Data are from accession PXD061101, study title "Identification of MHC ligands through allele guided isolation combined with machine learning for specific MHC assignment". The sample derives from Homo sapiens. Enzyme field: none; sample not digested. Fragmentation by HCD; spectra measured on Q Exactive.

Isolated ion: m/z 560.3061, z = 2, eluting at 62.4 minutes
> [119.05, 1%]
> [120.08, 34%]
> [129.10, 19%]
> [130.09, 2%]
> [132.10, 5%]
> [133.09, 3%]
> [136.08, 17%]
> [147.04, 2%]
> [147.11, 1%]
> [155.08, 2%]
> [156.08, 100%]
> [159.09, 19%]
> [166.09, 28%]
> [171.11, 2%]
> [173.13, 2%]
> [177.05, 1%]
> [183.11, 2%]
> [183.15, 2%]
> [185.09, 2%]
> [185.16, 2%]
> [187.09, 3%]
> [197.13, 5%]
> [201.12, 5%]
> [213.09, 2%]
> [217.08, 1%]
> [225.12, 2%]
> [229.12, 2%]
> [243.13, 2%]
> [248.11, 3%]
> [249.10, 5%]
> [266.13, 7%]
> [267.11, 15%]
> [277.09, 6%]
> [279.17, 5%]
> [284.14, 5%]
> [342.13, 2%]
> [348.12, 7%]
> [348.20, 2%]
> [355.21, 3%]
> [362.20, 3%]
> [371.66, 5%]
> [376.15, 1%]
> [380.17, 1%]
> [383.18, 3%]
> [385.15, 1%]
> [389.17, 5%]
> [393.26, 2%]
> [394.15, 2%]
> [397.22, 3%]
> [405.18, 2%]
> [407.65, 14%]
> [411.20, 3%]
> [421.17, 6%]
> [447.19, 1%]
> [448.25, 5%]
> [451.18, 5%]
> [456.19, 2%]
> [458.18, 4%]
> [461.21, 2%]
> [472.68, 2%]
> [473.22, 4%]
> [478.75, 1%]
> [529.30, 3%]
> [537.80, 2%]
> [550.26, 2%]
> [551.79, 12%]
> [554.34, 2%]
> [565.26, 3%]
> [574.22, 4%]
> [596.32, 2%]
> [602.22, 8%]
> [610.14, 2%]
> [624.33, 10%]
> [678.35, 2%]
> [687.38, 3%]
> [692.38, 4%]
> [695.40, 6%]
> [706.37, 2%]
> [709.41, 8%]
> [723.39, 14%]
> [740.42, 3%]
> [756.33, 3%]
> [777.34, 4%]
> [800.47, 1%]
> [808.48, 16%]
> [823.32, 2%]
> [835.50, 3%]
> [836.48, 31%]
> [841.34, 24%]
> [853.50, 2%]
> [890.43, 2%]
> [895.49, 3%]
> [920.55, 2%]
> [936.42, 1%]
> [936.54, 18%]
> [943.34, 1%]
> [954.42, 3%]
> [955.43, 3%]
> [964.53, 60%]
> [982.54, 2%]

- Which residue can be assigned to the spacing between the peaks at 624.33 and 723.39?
  The gap amounts to 99.06; the matching residue is valine (V) at residue mass 99.07.

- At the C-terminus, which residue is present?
  Residue: histidine (H).

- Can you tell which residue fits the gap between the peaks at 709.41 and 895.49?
  The residue matching the gap of 186.08 is tryptophan (W), residue mass 186.08.

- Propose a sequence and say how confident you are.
  [Gln->pyro-Glu]-QLWGRVIQH, secure

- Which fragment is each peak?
  y1	156.08
imm W	159.09
a2	197.13
b2	225.12
y2-18	266.13
y2-17	267.11
y2	284.14
y6^2+	355.21
b6^2+	362.20
y3	397.22
b3	411.20
y7^2+	448.25
parent-17^2+	551.79
b5	624.33
y6-17	692.38
a6	695.40
b6-17	706.37
y6	709.41
b6	723.39
a7	808.48
b7	836.48
y7	895.49
a8	936.54
b8	964.53

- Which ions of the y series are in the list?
  y1, y2, y3, y6 and y7.

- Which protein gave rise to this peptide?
  5'-3' DNA helicase ZGRF1 (ZGRF1, Q86YA3), residues 2047 to 2055.

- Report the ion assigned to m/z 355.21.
  m/z 355.21 is y6^2+: the last 6 residues (GRVIQH), charge 2+.